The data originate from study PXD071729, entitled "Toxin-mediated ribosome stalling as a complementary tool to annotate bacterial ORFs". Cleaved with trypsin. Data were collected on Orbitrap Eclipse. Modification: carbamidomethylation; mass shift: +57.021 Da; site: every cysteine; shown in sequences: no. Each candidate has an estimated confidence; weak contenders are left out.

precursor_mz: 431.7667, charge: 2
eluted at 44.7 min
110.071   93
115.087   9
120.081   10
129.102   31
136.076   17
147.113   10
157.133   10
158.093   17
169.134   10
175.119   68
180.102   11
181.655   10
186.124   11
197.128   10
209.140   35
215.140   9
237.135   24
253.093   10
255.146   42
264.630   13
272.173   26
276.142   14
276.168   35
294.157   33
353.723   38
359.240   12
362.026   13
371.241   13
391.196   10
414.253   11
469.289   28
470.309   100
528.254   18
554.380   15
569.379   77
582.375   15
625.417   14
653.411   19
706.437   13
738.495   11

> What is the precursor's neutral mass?
Subtract 1.00728 from the m/z and multiply the result by 2: 861.519 Da.

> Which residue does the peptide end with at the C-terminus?
Arginine, R.

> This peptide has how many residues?
It contains 8 residues.

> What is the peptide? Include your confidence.
* GVHVVVPR (firm)

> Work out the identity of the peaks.
175.119 (y1); 272.173 (y2); 371.241 (y3); 470.309 (y4); 569.379 (y5); 706.437 (y6); 353.723 (y6++); 294.157 (b3); 158.093 (y1-NH3); 255.146 (y2-NH3); 276.142 (b3-H2O); 129.102 (a2); 169.134 (internal-VP-CO); 197.128 (internal-VP); 209.140 (internal-VH-CO); 237.135 (internal-VH); 110.071 (imm(H))

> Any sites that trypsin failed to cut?
No site was missed.

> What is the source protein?
Glycerol-3-phosphate dehydrogenase 2 (glpD2, P9WN79), residues 269 to 276.